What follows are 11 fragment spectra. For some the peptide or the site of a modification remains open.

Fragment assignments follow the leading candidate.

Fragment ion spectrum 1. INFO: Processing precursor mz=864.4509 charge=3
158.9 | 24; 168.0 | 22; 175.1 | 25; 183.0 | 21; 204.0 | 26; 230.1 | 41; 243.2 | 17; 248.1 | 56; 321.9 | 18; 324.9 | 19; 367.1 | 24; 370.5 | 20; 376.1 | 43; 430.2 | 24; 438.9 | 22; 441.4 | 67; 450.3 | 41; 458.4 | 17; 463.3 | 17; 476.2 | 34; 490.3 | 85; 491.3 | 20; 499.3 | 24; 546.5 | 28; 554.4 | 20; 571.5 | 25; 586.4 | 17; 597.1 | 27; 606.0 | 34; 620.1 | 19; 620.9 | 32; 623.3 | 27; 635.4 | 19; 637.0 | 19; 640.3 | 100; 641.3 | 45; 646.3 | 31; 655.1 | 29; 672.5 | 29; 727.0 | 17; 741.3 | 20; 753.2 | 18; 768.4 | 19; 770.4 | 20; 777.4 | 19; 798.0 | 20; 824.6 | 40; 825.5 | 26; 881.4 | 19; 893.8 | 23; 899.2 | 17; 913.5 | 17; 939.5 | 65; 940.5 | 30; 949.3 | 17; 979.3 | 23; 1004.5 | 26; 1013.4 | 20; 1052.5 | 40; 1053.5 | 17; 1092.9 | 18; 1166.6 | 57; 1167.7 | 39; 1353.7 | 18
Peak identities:
- y6, 640.3
- y9, 939.5
- y11, 1166.6
- y6 iso1, 641.3
- b7-98^2, 450.3
- y8, 824.6
- y10, 1052.5
- y11 iso1, 1167.7
- y9 iso1, 940.5
- y8 iso1, 825.5
- b9-98^2, 571.5
- y1, 175.1
- b7^2, 499.3
- b1, 367.1
- y4, 430.2
- b7-18, 979.3
- b12^2, 770.4
- b5-98 or y14^2, 741.3
- y15^2, 798.0
- b9^2, 620.1
- b4, 768.4
- y10 iso1, 1053.5
Putative IDs:
  (tmt)-HFS(ph)SAGTIESVNLDAIPLAIAR (50%)
  (tmt)-HFSS(ph)AGTIESVNLDAIPLAIAR (40%)
  (tmt)-HFSSAGT(ph)IESVNLDAIPLAIAR (5%)
The site of the modification is ambiguous.

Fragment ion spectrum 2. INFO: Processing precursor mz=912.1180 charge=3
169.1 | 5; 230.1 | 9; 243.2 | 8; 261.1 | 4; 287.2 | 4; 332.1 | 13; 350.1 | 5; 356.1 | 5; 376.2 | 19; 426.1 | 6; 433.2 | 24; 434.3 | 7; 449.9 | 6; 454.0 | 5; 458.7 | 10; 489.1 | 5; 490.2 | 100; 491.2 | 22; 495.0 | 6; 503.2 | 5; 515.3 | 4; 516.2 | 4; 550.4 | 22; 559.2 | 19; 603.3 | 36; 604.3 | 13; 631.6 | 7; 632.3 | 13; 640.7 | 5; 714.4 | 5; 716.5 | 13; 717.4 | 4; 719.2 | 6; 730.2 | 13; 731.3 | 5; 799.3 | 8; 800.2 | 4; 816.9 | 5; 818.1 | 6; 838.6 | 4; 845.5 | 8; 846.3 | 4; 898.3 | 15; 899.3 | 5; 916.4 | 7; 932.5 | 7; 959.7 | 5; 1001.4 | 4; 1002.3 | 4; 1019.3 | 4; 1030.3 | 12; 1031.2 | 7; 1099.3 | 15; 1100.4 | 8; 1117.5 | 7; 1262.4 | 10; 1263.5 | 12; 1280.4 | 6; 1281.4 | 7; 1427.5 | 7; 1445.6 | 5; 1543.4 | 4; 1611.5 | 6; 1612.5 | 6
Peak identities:
- y3, 490.2
- y4, 603.3
- y2, 433.2
- y3 iso1, 491.2
- b8^2, 559.2
- y1, 376.2
- b6-18, 898.3
- b8-18, 1099.3
- y4 iso1, 604.3
- y5, 716.5
- b4-98, 632.3
- b4, 730.2
- b7, 1030.3
- b9-17, 1263.5
- b9-18, 1262.4
- b6^2, 458.7
- y6, 845.5
- b5-18, 799.3
- y2 iso1, 434.3
- b8, 1117.5
- b6, 916.4
- b7 iso1, 1031.2
- b10, 1427.5
- b9, 1280.4
- b12-18, 1611.5
- a2, 426.1
- b6-18 iso1, 899.3
- b2-98, 356.1
- b3-98, 503.2
- b10^2, 714.4
- y15^2, 959.7
- b2, 454.0
- b4 iso1, 731.3
- a7, 1002.3
- b1, 287.2
- y6 iso1, 846.3
- b5-18 iso1, 800.2
- y5 iso1, 717.4
Putative IDs:
  (tmt)-GS(ph)FESVNSYFDSFLELLGGK(tmt) (99%)
Order not fixed by the main ion series: F3-E4, D11-L14

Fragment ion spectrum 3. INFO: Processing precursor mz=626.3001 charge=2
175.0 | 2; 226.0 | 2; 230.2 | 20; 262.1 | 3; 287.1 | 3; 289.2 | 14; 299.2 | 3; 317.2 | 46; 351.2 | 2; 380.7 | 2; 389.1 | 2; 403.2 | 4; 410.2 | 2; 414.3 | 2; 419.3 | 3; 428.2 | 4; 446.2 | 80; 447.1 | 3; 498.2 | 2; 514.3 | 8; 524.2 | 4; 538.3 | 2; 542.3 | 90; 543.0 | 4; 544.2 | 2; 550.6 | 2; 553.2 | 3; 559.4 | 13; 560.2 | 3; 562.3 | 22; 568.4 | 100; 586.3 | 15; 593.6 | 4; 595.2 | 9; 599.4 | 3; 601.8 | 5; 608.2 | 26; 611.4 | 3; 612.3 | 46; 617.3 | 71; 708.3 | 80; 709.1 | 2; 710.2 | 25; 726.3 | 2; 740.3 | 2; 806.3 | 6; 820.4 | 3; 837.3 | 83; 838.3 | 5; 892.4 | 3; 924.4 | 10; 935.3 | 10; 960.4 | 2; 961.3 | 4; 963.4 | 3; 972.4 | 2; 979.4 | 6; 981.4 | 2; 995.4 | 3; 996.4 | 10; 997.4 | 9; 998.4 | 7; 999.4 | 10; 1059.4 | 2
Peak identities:
- b3, 542.3
- y8-98, 837.3
- y4, 446.2
- b5-98, 708.3
- precursor-18^2, 617.3
- y6-98, 612.3
- b1, 317.2
- y6, 710.2
- a1, 289.2
- y8, 935.3
- y5-18, 595.2
- a3, 514.3
- b5, 806.3
- b8-98, 979.4
- b3-18, 524.2
- y4-18, 428.2
- y2, 262.1
- a4, 611.4
- y4 iso1, 447.1
- y7-18, 820.4
- b7-98, 892.4
- y1, 175.0
- b7-18, 972.4
- b2, 414.3
- b5-98 iso1, 709.1
- y7-98, 740.3
- b8-18, 1059.4
Putative IDs:
  (tmt)-SPQPS(ph)PSSR (99%)
Order not fixed by the main ion series: P4-S5, P6-S7

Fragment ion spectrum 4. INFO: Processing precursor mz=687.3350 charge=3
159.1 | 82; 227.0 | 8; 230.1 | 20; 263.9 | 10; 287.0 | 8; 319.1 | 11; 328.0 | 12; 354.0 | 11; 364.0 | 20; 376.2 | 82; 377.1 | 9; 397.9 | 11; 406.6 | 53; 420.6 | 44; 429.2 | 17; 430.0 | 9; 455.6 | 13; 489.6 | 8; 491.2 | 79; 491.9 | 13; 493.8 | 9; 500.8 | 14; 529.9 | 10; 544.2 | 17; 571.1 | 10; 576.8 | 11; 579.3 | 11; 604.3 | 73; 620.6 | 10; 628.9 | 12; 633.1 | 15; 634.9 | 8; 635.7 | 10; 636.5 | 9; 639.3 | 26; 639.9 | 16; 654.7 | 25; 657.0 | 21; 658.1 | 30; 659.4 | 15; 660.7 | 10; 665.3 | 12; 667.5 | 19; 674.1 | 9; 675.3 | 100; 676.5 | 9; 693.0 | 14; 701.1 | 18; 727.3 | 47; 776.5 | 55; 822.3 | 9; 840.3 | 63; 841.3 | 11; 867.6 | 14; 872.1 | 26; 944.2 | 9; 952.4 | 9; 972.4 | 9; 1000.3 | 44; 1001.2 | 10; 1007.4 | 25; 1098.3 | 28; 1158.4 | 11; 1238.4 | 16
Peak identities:
- y4, 675.3
- imm(W), 159.1
- y1, 376.2
- y2, 491.2
- y3, 604.3
- b6-98, 840.3
- y5 or b11-18^2, 776.5
- b5-98, 727.3
- b7-98, 1000.3
- b6-98^2, 420.6
- b7, 1098.3
- precursor-98^3, 654.7
- b3, 544.2
- b7-98^2, 500.8
- b6-98 iso1, 841.3
- b7-98 iso1, 1001.2
- y1 iso1, 377.1
- y4 iso1, 676.5
- b1, 287.0
Putative IDs:
  (tmt)-GQENS(ph)LC(cam)WTALDK(tmt) (99%)
Order not fixed by the main ion series: Q2-E3, N4-C7, W8-T9

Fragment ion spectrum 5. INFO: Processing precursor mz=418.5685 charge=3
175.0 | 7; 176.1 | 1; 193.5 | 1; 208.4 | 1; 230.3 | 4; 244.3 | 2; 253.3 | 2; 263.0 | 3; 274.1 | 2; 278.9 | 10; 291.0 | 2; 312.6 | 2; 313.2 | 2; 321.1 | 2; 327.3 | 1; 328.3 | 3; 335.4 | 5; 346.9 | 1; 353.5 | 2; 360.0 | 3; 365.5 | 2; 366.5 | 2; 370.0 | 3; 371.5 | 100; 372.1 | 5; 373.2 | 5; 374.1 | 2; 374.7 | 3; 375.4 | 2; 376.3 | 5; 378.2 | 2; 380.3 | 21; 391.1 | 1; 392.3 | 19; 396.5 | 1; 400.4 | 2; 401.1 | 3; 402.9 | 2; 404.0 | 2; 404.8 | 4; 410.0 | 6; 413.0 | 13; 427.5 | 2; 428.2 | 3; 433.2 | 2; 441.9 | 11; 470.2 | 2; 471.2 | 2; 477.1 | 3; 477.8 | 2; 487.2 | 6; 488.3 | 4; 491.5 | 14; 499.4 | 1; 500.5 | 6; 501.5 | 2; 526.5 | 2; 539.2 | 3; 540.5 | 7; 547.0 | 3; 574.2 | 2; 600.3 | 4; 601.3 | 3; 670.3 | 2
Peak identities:
- b5-98^2, 392.3
- b7-98^2, 491.5
- b6-98^2, 441.9
- b3-98^2, 278.9
- y1, 175.0
- y4, 487.2
- y5, 600.3
- y2, 274.1
Putative IDs:
  (tmt)-RT(ph)SINVVR (55%)
  (tmt)-RTS(ph)INVVR (45%)
The site of the modification is ambiguous.

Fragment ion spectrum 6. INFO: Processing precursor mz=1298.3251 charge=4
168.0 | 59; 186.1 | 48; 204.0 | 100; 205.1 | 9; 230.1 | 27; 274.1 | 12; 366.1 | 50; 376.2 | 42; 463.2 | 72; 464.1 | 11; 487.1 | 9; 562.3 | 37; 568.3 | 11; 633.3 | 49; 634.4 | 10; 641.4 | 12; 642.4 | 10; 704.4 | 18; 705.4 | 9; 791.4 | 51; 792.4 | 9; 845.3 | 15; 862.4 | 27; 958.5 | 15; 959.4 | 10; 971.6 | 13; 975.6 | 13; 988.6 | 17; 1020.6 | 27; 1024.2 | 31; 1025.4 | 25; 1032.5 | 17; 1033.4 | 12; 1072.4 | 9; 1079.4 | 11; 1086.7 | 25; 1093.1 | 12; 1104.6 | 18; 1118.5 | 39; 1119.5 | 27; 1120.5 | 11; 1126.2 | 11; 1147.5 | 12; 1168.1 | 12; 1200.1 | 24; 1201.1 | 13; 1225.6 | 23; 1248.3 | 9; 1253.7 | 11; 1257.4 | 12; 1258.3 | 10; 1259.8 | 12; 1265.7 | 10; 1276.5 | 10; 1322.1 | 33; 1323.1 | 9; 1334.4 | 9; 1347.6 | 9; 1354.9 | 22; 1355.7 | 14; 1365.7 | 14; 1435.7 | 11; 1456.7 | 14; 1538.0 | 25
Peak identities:
- y2, 463.2
- y6, 791.4
- y4, 633.3
- y1, 376.2
- b8 or b18^2, 1118.5
- y3, 562.3
- b21^2, 1322.1
- b16^2, 1020.6
- y7, 862.4
- b25^2, 1538.0
- b19^2, 1200.1
- y22-98^2, 1225.6
- y5, 704.4
- y9, 1032.5
- b6, 845.3
- b7 or y8-17, 958.5
- b22^2, 1365.7
- y8, 975.6
- y9 iso1, 1033.4
- y2 iso1, 464.1
- y4 iso1, 634.4
- y12 or y24-98^2, 1347.6
- y5 iso1, 705.4
- b10, 1334.4
- b2, 487.1
- y6 iso1, 792.4
Putative IDs:
  (tmt)-QEGETAIC(cam)SEM(ox)TADRDPVYDESTDEES(ph)ENQTDLSGLASAAVSK(tmt) (45%)
  (tmt)-QEGETAIC(cam)SEM(ox)TADRDPVYDESTDEESENQT(ph)DLSGLASAAVSK(tmt) (20%)
  (tmt)-QEGETAIC(cam)SEM(ox)TADRDPVYDES(ph)TDEESENQTDLSGLASAAVSK(tmt) (10%)
  (tmt)-QEGETAIC(cam)SEM(ox)TADRDPVYDESTDEESENQTDLS(ph)GLASAAVSK(tmt) (10%)
The site of the modification is ambiguous.

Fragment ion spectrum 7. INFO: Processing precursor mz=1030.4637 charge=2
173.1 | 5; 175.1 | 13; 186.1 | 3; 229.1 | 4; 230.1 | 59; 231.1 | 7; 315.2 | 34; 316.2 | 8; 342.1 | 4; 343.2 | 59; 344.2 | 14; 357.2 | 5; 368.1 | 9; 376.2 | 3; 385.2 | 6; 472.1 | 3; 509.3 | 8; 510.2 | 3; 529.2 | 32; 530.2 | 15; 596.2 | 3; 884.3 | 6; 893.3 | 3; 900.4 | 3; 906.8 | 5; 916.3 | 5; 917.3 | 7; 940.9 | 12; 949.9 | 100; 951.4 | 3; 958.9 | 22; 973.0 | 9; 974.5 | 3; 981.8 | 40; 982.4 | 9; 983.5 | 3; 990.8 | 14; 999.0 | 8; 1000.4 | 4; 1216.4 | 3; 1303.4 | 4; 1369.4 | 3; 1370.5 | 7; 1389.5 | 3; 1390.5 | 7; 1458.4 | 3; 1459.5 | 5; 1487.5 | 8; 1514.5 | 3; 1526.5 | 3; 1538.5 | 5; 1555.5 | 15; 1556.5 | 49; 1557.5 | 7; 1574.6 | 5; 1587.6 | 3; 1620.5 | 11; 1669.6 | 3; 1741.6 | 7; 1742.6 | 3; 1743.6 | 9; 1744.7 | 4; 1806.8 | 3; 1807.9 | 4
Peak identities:
- b1, 343.2
- precursor-98^2, 981.8
- a1, 315.2
- y5, 529.2
- y5 iso1, 530.2
- y1, 175.1
- y15, 1620.5
- y3-17, 368.1
- b3-98, 509.3
- y3, 385.2
- y9, 916.3
- y4, 472.1
- b3-98 iso1, 510.2
- b4-98, 596.2
- b12-17, 1514.5
Putative IDs:
  (tmt)-LPS(ph)SSSEM(ox)GSQDGSPLR (40%)
  (tmt)-LPSS(ph)SSEM(ox)GSQDGSPLR (40%)
  (tmt)-LPSSS(ph)SEM(ox)GSQDGSPLR (5%)
  (tmt)-LPSSSSEM(ox)GS(ph)QDGSPLR (5%)
The site of the modification is ambiguous.

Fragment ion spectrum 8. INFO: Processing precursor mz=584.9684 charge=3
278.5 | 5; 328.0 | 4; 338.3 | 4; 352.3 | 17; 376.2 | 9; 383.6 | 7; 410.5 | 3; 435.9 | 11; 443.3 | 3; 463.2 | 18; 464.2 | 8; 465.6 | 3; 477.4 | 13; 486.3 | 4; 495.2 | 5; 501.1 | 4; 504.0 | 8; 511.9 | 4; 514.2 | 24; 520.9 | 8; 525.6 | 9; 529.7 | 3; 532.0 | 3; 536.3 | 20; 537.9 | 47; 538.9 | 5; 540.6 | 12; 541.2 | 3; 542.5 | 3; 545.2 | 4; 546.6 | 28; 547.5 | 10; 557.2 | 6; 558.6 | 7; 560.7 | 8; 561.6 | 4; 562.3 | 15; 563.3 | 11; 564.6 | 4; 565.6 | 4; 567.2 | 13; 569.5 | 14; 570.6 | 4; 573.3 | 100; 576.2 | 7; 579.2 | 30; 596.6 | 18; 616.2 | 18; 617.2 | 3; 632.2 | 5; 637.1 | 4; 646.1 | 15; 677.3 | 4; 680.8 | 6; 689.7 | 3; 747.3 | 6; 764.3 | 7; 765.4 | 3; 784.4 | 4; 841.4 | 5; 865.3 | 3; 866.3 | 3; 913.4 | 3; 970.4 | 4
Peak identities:
- precursor-18^3, 579.2
- y2, 463.2
- b8^2 or b9-98^2, 596.6
- b4-98^2, 352.3
- y3, 562.3
- b9^2, 646.1
- b5-18^2, 435.9
- y1, 376.2
- y5, 764.3
- b6^2, 495.2
- y4, 677.3
- y5 iso1, 765.4
- y6, 865.3
Putative IDs:
  (tmt)-RTS(ph)FSTSDVSK(tmt) (65%)
  (tmt)-RT(ph)SFSTSDVSK(tmt) (20%)
  (tmt)-RTSFS(ph)TSDVSK(tmt) (10%)
The site of the modification is ambiguous.

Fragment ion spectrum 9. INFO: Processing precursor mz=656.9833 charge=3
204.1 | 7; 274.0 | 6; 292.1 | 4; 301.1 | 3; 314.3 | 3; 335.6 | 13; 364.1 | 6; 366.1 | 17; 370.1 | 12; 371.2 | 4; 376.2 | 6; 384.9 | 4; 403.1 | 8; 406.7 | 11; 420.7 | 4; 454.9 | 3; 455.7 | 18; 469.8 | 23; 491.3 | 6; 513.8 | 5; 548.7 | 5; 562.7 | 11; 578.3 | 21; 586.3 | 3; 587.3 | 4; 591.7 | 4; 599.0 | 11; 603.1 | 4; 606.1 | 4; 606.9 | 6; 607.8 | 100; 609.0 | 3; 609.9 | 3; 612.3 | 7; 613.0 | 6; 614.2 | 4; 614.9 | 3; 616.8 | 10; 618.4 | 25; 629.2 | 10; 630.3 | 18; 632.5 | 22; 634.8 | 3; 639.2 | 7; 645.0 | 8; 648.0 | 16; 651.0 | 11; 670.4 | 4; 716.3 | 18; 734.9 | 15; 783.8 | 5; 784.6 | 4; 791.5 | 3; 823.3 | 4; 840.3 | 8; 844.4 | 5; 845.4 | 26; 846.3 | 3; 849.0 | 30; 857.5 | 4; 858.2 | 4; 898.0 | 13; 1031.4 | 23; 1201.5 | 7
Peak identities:
- b13-98^2, 849.0
- y7, 845.4
- b8-18^2, 618.4
- b6^2, 469.8
- y8, 1031.4
- b8-98^2, 578.3
- y6, 716.3
- b11-98^2, 734.9
- b4-98^2, 335.6
- b13^2, 898.0
- b7^2, 562.7
- precursor-18^3, 651.0
- y5, 629.2
- b12^2, 840.3
- y3, 403.1
- y5-17, 612.3
- y10, 1201.5
- b5-98^2, 364.1
- b7-98^2, 513.8
- b11^2, 783.8
- b6-98^2, 420.7
- y7 iso1, 846.3
- b3^2, 301.1
- b12-98^2, 791.5
Putative IDs:
  (tmt)-TRNS(ph)GIWESPELDR (65%)
  (tmt)-T(ph)RNSGIWESPELDR (30%)
The site of the modification is ambiguous.

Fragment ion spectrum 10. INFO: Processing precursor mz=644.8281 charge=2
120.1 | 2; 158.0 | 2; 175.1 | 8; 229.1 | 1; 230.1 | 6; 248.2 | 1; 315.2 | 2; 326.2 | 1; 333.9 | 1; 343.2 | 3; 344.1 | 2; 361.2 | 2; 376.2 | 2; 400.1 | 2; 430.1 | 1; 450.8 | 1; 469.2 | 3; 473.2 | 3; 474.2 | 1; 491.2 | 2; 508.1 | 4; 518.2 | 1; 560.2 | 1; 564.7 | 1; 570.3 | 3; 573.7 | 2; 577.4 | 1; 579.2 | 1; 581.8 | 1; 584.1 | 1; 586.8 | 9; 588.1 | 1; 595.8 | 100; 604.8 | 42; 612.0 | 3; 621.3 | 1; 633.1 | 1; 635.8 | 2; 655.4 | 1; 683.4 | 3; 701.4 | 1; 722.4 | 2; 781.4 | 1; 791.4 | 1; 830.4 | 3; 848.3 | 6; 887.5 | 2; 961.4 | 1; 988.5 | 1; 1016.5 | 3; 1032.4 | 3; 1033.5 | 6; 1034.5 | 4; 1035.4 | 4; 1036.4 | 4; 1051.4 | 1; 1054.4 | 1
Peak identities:
- precursor-98^2, 595.8
- y1, 175.1
- y8-98, 848.3
- y4, 508.1
- b5-98, 683.4
- b8-98, 1016.5
- b4-98, 570.3
- b3-98, 469.2
- b6-98, 830.4
- a1, 315.2
- y6, 722.4
- y4-17, 491.2
- imm(F), 120.1
- precursor-18^2, 635.8
- b7-98, 887.5
- y7-98, 791.4
Putative IDs:
  (tmt)-IGS(ph)TIFGER (98%)
Order not fixed by the main ion series: I1-S3, T4-I5, F6-E8

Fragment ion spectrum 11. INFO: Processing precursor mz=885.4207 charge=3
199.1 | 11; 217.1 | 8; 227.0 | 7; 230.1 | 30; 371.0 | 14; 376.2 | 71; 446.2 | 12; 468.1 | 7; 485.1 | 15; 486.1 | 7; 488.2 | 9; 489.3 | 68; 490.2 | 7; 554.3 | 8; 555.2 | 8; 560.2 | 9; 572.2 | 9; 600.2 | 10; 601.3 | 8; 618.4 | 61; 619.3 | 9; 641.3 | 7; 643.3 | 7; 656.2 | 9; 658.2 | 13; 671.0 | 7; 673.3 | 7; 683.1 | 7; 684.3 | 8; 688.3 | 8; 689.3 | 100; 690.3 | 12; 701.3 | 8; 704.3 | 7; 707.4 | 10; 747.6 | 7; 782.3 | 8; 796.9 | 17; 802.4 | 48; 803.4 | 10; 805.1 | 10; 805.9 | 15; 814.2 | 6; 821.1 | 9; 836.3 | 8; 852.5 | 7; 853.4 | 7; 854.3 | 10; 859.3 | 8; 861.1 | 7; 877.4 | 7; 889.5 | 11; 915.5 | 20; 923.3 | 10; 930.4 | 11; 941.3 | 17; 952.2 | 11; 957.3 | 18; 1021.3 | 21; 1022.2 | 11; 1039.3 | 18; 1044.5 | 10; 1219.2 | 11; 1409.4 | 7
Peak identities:
- y4, 689.3
- y1, 376.2
- y2, 489.3
- y3, 618.4
- y5, 802.4
- b6-18, 1021.3
- y6, 915.5
- b6, 1039.3
- b12-18^2, 796.9
- b6-98, 941.3
- b12^2, 805.9
- b3, 658.2
- b2-98, 446.2
- y4 iso1, 690.3
- b6-18 iso1, 1022.2
- b1^2, 199.1
- b5, 952.2
- b4, 805.1
- y3-18, 600.2
- y5 iso1, 803.4
- y7, 1044.5
- b5-98, 854.3
- y3 iso1, 619.3
- b13-98^2, 821.1
- b3-98, 560.2
- b10-98^2, 656.2
- b3-17, 641.3
- y2 iso1, 490.2
- b10, 1409.4
Putative IDs:
  (tmt)-S(ph)FNM(ox)M(ox)SPTGDNSELLAEIK(tmt) (99%)
Order not fixed by the main ion series: F2-N3, P7-D10, N11-S12

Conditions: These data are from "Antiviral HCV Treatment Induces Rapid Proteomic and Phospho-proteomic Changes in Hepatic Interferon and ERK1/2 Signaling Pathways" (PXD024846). Material from Homo sapiens was analysed. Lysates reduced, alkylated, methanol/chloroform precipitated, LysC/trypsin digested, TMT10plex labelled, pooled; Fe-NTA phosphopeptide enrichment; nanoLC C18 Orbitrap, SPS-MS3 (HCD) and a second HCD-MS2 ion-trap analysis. The experiment used Orbitrap Fusion as its mass spectrometer. Fragment tolerance: 0.5 m/z.